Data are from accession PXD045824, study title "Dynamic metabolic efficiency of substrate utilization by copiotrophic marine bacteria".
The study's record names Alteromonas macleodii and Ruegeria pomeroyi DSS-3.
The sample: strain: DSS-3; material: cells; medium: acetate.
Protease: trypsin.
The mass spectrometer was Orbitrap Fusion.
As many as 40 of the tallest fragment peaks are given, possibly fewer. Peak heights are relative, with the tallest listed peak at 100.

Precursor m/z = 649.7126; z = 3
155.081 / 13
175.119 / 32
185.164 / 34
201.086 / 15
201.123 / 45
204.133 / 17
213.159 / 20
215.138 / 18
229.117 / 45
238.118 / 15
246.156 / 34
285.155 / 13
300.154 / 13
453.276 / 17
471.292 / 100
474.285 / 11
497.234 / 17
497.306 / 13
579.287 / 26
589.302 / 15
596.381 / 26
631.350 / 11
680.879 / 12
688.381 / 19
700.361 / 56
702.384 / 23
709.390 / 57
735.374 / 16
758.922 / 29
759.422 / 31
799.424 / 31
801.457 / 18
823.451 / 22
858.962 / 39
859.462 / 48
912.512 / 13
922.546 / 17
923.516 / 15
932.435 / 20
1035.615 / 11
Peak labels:
204.133	y2+ +GK
471.292	y5+ +PGI
700.361	y8+ +GGD
799.424	y9+ +V
912.512	y10+ +L
213.159	b2+ +VL
497.306	b6+
596.381	b7+ +V
1035.615	b12+
185.164	a2+
285.155	LGGG internal
Possible identities:
  VLGGGLVPASAILVGGDPGIGK 0.90
Modified residues: none
Monoisotopic mass: 1946.1201 Da
Precursor error: -2.1 ppm
Explained intensity: 33%
Cleavages seen: 8 of 21
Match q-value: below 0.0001
Order not shown by the fragments: V1-L2, G3-L6, P8-I12, G15-D17, P18-I20, G21-K22